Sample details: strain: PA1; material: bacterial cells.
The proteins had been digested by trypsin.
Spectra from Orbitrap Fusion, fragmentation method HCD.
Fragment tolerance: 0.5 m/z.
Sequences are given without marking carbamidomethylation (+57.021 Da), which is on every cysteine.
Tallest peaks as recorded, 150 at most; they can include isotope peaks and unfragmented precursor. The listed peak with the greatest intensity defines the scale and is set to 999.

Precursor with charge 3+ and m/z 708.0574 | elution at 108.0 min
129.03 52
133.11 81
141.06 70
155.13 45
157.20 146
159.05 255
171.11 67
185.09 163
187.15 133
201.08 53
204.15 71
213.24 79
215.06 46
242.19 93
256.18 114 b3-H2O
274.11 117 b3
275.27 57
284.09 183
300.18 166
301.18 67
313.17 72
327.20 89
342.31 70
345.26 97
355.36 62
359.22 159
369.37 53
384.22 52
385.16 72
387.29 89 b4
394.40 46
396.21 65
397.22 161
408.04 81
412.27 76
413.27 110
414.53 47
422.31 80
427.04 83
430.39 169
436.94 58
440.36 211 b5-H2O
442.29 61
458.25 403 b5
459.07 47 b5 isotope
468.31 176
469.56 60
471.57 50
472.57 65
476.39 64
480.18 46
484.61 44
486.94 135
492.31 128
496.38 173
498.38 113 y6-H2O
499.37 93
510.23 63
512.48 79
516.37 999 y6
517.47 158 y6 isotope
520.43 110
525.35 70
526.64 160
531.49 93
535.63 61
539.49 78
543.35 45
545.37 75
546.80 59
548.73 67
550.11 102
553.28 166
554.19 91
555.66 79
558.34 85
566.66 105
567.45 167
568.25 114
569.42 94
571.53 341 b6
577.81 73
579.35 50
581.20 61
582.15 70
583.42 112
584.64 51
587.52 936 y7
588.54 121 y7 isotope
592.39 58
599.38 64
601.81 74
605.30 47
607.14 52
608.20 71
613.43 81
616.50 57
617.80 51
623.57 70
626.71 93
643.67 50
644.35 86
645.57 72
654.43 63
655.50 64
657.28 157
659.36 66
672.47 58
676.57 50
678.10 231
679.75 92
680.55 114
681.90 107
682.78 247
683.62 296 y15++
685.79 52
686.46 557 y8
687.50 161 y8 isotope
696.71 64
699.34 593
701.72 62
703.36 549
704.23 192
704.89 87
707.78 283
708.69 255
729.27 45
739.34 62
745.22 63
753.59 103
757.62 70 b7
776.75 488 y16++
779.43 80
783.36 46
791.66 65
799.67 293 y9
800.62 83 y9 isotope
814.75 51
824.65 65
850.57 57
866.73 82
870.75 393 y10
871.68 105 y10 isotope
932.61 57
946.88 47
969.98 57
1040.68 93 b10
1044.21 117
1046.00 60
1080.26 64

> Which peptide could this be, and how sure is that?
GTDLAIWPGELVALVAPSGAGK
Probability: 0.99